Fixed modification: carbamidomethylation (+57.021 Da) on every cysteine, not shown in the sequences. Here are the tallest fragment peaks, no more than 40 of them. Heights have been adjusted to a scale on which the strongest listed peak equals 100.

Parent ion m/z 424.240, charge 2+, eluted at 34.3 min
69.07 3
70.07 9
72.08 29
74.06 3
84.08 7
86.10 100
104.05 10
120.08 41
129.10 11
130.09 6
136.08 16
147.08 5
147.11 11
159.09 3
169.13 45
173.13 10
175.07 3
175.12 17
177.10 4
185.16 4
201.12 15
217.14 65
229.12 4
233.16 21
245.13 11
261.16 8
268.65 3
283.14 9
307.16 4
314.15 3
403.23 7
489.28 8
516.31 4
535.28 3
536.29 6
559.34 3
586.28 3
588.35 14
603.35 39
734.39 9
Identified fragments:
175.12: y1 +R
403.23: y3 +LD
516.31: y4 +I
603.35: y5 +S
734.39: y6 +M
245.13: b2 +IM
314.15: b3-H2O
217.14: a2
173.13: internal SI-CO
201.12: internal SI
229.12: internal LD
86.10: immonium L/I
104.05: immonium M
Interpretation: IMSILDR (firm)
PTMs: none | Formula: C36H66N10O11S | Intensity explained: 51% | Bonds covered: 5 of 6 | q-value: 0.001 | From protein: K Homology domain-containing protein (PSYICH_LOCUS14399, A0A9P0D9W0) | Order not fixed by the main ion series: L5-D6

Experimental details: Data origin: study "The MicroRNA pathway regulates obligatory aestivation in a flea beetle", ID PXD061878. Sample from Psylliodes chrysocephalus. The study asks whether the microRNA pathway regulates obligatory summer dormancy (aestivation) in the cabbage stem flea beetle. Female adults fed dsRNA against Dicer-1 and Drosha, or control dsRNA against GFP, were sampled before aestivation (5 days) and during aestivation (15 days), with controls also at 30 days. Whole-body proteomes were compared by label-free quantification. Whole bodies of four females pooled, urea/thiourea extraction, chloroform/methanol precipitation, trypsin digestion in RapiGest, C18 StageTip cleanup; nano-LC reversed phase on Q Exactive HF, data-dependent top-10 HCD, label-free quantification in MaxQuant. Conditions of this sample: material: whole body, adult females (pool of 4). Digested with trypsin. The spectra were recorded with HCD fragmentation.